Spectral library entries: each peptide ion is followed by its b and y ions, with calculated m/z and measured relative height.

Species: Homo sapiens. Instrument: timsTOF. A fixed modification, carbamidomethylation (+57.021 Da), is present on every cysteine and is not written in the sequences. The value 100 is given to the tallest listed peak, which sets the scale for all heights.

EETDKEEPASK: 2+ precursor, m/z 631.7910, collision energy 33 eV
234.145 59 y2
305.182 99 y3
360.140 33 b3
402.235 61 y4
475.167 100 b4
531.277 92 y5
660.320 72 y6
732.305 69 b6
788.415 90 y7
861.347 49 b7
903.442 71 y8
958.400 55 b8
1004.490 11 y9
1029.437 41 b9
1116.469 64 b10

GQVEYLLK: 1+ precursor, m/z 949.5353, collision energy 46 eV
414.198 45 b4
577.262 57 b5
665.387 76 y5
690.346 100 b6
764.455 41 y6
803.430 43 b7

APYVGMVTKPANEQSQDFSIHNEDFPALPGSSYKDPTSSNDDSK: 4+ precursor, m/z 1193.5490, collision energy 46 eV
431.229 85 b4
619.291 97 b6
718.359 100 b7
947.502 47 b9
950.406 76 y9
1193.528 40 y11

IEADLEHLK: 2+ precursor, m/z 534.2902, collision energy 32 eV
243.134 100 b2
397.256 36 y3
429.198 45 b4
526.298 59 y4
639.382 78 y5
754.409 73 y6
825.446 45 y7
954.489 84 y8

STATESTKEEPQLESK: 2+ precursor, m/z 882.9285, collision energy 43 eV
476.271 100 y4
701.383 27 y6
806.389 46 b8
830.425 52 y7
959.468 7 y8
1064.474 70 b10
1087.563 20 y9
1161.527 48 b11
1275.643 29 y11
1531.712 35 b14